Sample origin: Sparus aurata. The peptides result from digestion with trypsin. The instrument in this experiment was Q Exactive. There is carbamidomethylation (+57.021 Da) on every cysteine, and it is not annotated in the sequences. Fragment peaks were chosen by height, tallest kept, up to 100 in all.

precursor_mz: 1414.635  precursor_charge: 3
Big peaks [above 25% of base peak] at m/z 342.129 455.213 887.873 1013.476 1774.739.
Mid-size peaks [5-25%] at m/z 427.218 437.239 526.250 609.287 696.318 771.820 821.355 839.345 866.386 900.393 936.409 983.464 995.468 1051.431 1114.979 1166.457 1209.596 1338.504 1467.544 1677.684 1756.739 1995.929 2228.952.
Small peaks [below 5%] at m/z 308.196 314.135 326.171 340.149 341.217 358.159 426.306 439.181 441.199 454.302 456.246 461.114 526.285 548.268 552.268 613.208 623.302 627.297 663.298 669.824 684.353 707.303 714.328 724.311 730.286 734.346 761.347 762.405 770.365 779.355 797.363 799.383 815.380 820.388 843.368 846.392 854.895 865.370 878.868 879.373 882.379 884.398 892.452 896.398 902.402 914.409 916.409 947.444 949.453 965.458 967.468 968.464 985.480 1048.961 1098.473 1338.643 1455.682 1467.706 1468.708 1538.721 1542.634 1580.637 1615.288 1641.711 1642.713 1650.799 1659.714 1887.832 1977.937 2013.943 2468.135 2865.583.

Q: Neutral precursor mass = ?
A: It is 4240.883 Da, since (m/z − 1.00728) × 3 gives that value.

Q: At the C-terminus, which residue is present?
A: Aspartate, i.e. D.

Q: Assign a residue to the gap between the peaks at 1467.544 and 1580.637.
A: That is a gap of 113.093, so it matches leucine or isoleucine (L/I) (residue mass 113.084).

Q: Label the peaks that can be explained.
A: 887.873 = y16++, 1774.739 = y16, 342.129 = int PDE, 1013.476 = b10, 455.213 = int PVEE, 2228.952 = y20, 1338.504 = y12, 609.287 = int PPLEGD, 936.409 = y8, 1677.684 = y15, 839.345 = y15++, 1166.457 = y10, 1051.431 = y9, 526.250 = int PVEEA, 437.239 = int EIPP, 1114.979 = y20++, 1467.544 = y13, 995.468 = b10-H2O, 1209.596 = b12, 1756.739 = y16-H2O, 1995.929 = b20-H2O, 1887.832 = y17, 1580.637 = y14, 865.370 = y7, 2013.943 = b20, 879.373 = y16-H2O++ isotope, 1338.643 = b13, 326.171 = int PVE, 914.409 = b9, 985.480 = a10, 627.297 = int PVEEAT, 308.196 = int IPP, 358.159 = int VEE, 1538.721 = b15, 896.398 = b9-H2O, 799.383 = b8, 461.114 = int DDDD, 341.217 = b4, 454.302 = b5, 441.199 = int VPDE, 878.868 = y16-H2O++, 426.306 = a5, 2468.135 = b24, 684.353 = b7, 552.268 = int PDEIP, 340.149 = int VEE-H2O

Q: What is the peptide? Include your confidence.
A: LGLGIDDDDVPVEEATSTSVPDEIPPLEGDDDASRMEEVD 99%

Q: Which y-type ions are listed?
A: y7, y8, y9, y10, y12, y13, y14, y15, y16, y17 and y20.